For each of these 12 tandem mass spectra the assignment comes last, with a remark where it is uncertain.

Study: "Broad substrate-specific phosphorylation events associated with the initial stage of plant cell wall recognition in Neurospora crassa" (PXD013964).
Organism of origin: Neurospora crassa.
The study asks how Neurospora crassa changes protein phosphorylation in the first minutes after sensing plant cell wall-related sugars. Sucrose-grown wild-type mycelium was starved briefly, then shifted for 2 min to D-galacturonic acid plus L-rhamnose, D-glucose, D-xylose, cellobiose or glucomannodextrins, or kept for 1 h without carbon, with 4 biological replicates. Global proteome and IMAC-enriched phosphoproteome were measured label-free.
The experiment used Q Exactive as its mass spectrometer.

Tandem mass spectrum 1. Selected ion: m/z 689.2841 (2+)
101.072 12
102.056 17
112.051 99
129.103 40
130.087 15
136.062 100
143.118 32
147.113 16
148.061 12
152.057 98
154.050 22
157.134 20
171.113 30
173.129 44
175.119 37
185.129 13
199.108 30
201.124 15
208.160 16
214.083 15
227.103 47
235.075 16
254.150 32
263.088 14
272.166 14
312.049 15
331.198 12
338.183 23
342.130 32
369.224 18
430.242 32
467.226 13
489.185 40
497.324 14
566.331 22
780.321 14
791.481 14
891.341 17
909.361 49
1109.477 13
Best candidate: VATVES[+79.9663]EDEYR, 99%
Identified fragments:
mz,ion
175.119,y1
338.183,y2
467.226,y3
171.113,b2
780.321,y6-98
909.361,y7-98
1109.477,y9-98
254.150,b3-18
143.118,a2
272.166,internal-ATV
102.056,immonium E

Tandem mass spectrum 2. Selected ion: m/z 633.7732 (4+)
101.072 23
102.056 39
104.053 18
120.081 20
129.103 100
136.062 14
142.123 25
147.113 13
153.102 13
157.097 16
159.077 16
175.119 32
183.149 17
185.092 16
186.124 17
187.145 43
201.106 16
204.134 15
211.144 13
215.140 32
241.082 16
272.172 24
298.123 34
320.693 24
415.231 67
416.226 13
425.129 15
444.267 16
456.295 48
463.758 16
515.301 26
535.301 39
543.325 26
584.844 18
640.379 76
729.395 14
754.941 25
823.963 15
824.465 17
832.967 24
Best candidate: unknown

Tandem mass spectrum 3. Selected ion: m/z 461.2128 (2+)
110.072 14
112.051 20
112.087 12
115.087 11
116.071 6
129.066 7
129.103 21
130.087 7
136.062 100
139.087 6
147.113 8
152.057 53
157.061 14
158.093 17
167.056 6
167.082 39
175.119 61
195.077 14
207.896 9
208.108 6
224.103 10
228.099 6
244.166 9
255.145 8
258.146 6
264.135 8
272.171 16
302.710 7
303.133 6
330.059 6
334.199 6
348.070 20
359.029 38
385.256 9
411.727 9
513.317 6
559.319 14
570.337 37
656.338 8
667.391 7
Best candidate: SS[+79.9663]PGQLPR, 75%; S[+79.9663]SPGQLPR, 25%
Identified fragments (best match):
mz,ion
175.119,y1
272.171,y2
385.256,y3
513.317,y4
570.337,y5
667.391,y6
334.199,y6(2+)
158.093,y1-17
255.145,y2-17
157.061,b2-98
112.087,immonium R-17

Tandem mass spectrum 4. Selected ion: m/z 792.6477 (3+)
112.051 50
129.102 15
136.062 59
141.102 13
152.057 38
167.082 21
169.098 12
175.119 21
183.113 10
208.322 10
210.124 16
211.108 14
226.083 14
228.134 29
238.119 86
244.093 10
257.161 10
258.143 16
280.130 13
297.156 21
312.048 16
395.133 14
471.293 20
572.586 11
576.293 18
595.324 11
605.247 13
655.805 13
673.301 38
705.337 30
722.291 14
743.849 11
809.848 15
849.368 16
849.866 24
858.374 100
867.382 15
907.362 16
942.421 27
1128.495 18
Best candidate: unassigned

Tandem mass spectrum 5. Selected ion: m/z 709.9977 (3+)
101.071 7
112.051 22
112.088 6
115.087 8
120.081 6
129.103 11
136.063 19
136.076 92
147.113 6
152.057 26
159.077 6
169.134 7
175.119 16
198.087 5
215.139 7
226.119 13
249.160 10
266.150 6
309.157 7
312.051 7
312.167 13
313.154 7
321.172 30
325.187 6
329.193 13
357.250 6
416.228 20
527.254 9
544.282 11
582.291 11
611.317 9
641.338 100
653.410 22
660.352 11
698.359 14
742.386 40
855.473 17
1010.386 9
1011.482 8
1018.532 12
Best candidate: not identified

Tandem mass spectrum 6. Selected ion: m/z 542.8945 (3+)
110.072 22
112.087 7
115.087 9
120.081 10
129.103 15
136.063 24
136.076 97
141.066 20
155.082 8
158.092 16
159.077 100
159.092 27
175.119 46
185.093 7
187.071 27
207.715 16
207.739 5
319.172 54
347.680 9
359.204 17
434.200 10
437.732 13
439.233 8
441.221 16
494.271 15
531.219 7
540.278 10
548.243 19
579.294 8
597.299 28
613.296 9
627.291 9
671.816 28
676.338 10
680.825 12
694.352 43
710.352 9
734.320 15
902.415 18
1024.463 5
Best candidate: DAGGSRT[+79.9663]PAWNDGSR, 50%; DAGGS[+79.9663]RTPAWNDGSR, 50%
Identified fragments (best match):
mz,ion
175.119,y1
319.172,y3
434.200,y4
548.243,y5
734.320,y6
902.415,y8
187.071,b2
158.092,y1-17
531.219,y5-17
671.816,y13-98(2+)
627.291,b7-98
159.077,a2
112.087,immonium R-17
159.092,immonium W

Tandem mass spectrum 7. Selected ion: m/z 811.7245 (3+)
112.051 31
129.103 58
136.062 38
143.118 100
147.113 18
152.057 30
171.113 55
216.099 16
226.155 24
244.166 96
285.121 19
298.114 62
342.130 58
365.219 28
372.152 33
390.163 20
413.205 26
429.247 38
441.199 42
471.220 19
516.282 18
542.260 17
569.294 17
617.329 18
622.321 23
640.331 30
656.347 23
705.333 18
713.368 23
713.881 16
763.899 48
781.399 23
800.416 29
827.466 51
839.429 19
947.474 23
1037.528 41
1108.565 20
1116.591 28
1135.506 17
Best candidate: none found

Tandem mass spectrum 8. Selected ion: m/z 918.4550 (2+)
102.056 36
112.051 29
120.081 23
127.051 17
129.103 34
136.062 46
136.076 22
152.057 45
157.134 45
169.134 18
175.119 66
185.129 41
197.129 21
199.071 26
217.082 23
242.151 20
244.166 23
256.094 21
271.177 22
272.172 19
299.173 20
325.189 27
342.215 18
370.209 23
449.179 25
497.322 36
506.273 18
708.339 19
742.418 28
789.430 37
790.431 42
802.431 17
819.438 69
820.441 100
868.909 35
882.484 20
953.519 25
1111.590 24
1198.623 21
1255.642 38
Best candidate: ALAGGLGSGTAS[+79.9663]AGSTPRPK, 65%; ALAGGLGSGTASAGST[+79.9663]PRPK, 25%; ALAGGLGSGTASAGS[+79.9663]TPRPK, 5%
Identified fragments (best match):
mz,ion
244.166,y2
497.322,y4
742.418,y7
185.129,b2
370.209,b5
129.103,y1-18
882.484,y9-98
953.519,y10-98
1111.590,y12-98
1198.623,y13-98
1255.642,y14-98
157.134,a2
342.215,a5
242.151,internal-LAG
299.173,internal-LAGG

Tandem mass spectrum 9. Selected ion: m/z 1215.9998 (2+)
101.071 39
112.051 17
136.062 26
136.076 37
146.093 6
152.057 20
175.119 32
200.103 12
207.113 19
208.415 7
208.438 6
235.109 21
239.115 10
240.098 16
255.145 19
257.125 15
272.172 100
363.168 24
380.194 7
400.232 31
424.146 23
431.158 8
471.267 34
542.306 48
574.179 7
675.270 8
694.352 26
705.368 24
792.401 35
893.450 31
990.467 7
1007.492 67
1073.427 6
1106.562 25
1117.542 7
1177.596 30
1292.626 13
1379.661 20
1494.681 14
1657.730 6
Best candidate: unassigned

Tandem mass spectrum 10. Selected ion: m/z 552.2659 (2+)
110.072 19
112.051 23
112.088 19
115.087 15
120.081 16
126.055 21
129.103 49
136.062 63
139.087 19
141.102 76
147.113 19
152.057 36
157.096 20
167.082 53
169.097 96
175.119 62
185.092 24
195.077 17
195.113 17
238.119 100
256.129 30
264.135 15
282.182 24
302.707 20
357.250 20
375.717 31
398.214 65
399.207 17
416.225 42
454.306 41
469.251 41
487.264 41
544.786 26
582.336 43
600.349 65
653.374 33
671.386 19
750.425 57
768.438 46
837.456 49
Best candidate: APS[+79.9663]PALAPGSR, 98%
Identified fragments:
mz,ion
175.119,y1
416.225,y4
487.264,y5
600.349,y6
671.386,y7
768.438,y8
169.097,b2
398.214,y4-18
469.251,y5-18
582.336,y6-18
653.374,y7-18
750.425,y8-18
375.717,y8-18(2+)
837.456,y9-98
238.119,b3-98
141.102,a2
282.182,internal-PAL
112.088,immonium R-17

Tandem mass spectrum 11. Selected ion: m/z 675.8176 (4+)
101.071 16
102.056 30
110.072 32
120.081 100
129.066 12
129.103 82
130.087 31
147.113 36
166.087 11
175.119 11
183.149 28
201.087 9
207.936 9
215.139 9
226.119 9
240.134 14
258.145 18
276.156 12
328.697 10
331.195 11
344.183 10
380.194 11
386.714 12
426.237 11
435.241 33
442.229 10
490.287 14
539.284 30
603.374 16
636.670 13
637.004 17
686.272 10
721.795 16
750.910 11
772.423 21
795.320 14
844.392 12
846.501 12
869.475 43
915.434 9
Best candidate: no reliable match

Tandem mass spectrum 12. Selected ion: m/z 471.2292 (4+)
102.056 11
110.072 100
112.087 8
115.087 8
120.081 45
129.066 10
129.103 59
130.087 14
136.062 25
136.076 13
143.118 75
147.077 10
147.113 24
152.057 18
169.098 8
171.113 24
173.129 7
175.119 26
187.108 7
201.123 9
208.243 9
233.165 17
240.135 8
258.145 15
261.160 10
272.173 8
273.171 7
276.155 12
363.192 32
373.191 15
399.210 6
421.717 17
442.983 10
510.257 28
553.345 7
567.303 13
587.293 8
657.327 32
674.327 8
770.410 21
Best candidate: not identified